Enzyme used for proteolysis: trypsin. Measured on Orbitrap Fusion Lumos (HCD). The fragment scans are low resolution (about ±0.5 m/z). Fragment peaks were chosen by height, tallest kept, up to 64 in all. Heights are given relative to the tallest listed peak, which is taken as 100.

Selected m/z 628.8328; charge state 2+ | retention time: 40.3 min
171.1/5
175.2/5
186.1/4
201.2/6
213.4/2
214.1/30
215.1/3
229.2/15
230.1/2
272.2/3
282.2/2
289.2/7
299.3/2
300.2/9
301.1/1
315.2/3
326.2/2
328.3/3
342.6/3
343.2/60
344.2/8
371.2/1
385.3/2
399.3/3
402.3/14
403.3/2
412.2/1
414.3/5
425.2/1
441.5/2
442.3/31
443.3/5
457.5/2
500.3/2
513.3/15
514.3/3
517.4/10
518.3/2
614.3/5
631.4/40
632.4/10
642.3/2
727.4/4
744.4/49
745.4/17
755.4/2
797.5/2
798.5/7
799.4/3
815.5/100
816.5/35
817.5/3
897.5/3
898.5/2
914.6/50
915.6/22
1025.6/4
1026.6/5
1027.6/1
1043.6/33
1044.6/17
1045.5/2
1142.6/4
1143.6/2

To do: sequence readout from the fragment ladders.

The precursor sits at m/z 628.8328 with charge 2+, so the neutral mass is 1255.651 Da.

y series, C-terminal end first, starting from the mass of water plus a proton (19.018):
y1 175.2: +156.2 = R
y2 289.2: +114.0 = N
y3 402.3: +113.1 = L/I
y4 517.4: +115.1 = D
y5 631.4: +114.0 = N
y6 744.4: +113.0 = L/I
y7 815.5: +71.1 = A
y8 914.6: +99.1 = V
y9 1043.6: +129.0 = E
y10 1142.6: +99.0 = V
Intact peptide (MH+) less the final y ion: 114.1 = possibly N, or G + G

With a proton (1.007) as the starting point, the b ladder from the N-terminus reads:
b2 214.1: +213.1 = possibly G + R, or N + V (order not shown)
b3 343.2: +129.1 = E
b4 442.3: +99.1 = V
b5 513.3: +71.0 = A

Result: <gap 114.1>VEVALNDLNR, incomplete where a mass is shown. Leu and Ile weigh the same, so both are written L.

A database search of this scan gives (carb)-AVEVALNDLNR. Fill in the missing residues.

The gap of 114.1 is (carb)-A, calculated 114.043.
Total: 1255.652 Da calculated, 1255.651 Da from the precursor.

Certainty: probable, 85%
Peaks accounted for: 175.2: y1, 186.1: a2, 214.1: b2, 272.2: y2-NH3, 289.2: y2, 315.2: a3, 343.2: b3, 385.3: y3-NH3, 399.3: y7-H2O²⁺, 402.3: y3, 403.3: y3 iso1, 414.3: a4, 442.3: b4, 443.3: b4 iso1, 513.3: b5, 514.3: b5 iso1, 517.4: y4, 518.3: y4 iso1, 614.3: y5-NH3, 631.4: y5, 632.4: y5 iso1, 727.4: y6-NH3, 744.4: y6, 745.4: y6 iso1, 797.5: y7-H2O, 798.5: y7-NH3, 799.4: y7-NH3 iso1, 815.5: y7, 816.5: y7 iso1, 897.5: y8-NH3, 898.5: y8-NH3 iso1, 914.6: y8, 915.6: y8 iso1, 1025.6: y9-H2O, 1026.6: y9-NH3, 1027.6: y9-NH3 iso1, 1043.6: y9, 1044.6: y9 iso1, 1142.6: y10, 1143.6: y10 iso1